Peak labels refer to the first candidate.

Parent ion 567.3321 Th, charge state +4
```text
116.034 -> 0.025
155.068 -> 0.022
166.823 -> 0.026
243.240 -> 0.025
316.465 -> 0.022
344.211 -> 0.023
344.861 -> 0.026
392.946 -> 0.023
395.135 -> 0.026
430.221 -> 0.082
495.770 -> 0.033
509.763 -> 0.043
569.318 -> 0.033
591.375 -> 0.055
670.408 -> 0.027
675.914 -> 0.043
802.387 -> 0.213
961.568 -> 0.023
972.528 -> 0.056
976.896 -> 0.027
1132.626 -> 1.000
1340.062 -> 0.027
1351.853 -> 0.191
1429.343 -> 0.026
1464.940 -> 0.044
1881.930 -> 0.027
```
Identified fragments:
m/z 591.375: b7++
m/z 802.387: y6+
m/z 1351.853: b9+
m/z 1464.940: b10+
Best hit: [+229.1629]-K[+229.1629]HVLSGTLGIPEHTYR (0.60)

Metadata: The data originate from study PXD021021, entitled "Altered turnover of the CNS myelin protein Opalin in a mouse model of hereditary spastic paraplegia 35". The sample is from Mus musculus. The sample: material: brain myelin; mixed conditions: wild type and FA2H knockout at 6, 13 and 17 months. Proteins were subjected to digestion with trypsin. The data come from LTQ Orbitrap Velos. Note that fragments of known charge are reported as if singly charged.